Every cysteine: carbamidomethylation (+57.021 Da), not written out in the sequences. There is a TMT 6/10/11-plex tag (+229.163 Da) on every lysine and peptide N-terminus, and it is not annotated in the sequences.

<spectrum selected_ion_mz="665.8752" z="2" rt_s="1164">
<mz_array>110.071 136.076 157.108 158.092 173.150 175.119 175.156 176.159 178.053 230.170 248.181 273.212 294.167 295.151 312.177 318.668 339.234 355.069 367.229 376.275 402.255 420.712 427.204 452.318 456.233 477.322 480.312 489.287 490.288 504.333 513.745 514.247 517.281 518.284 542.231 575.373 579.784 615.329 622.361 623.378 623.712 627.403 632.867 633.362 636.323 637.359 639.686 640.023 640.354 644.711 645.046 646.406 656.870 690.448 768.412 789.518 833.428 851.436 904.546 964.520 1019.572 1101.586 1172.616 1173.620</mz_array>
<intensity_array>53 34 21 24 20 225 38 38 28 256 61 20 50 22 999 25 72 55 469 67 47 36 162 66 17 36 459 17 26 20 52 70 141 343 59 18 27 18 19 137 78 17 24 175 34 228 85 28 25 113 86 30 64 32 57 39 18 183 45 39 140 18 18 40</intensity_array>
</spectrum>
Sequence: HIPIVN[+0.9840]DHR [high, 99%]
PTMs: deamidation on N6 | Monoisotopic mass: 1329.7356 Da | Matched intensity: 59% | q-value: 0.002 | From protein: CBS domain-containing protein (DQK91_06925, A0A6P1ZLU2) | Location: 35-43 | Measured neutral mass: 1329.736 Da
Peak labels:
ion	m/z
immonium H	110.071
y1-H2O	157.108
y1-NH3	158.092
y1	175.119
intact tag	230.170
y2-H2O	294.167
y2-NH3	295.151
y2	312.177
a1	339.234
b1	367.229
y3	427.204
a2	452.318
b2	480.312
y4	542.231
precursor-H2O 2+	656.870
b4	690.448
b5	789.518
y7-H2O	833.428
y7	851.436
b6	904.546
y8	964.520
b7	1019.572

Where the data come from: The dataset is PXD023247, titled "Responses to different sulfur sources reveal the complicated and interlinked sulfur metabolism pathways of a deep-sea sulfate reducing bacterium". Species: Oceanidesulfovibrio marinus. Experimental condition: run type: fraction series; strain: CS1; material: cells. The proteins had been digested by trypsin. The instrument in this experiment was Q Exactive Plus; ions were fragmented by HCD.